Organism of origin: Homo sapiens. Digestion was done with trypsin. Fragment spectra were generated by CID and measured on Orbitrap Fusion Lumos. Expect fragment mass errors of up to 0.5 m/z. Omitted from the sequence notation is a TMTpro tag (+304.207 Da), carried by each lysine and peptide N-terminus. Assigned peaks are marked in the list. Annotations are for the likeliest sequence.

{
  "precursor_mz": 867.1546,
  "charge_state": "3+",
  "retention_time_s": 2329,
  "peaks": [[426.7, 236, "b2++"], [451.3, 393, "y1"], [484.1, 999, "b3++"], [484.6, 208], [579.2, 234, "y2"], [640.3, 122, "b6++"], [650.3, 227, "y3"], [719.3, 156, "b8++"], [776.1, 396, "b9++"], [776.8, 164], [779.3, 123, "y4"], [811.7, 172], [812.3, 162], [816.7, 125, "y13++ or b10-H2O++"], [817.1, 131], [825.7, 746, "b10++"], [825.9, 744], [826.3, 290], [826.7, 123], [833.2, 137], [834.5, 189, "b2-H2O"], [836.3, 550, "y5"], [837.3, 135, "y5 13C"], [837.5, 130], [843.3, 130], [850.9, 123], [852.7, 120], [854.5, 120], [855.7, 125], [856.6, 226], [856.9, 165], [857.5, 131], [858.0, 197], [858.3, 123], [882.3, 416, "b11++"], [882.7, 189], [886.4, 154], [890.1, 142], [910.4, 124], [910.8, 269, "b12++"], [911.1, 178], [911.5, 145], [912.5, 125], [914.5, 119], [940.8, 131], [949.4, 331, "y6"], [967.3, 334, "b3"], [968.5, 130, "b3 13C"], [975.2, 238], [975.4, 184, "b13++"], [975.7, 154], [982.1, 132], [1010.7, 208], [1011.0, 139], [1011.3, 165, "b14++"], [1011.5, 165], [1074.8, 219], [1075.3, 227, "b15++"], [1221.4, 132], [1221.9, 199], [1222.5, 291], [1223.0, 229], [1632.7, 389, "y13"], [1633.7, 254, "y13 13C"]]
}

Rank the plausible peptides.
KDDPSQSANVLGEAQK, 99%

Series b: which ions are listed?
b2, b3, b6, b8, b9, b10, b11, b12, b13, b14 and b15.

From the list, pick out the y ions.
y1, y2, y3, y4, y5, y6 and y13.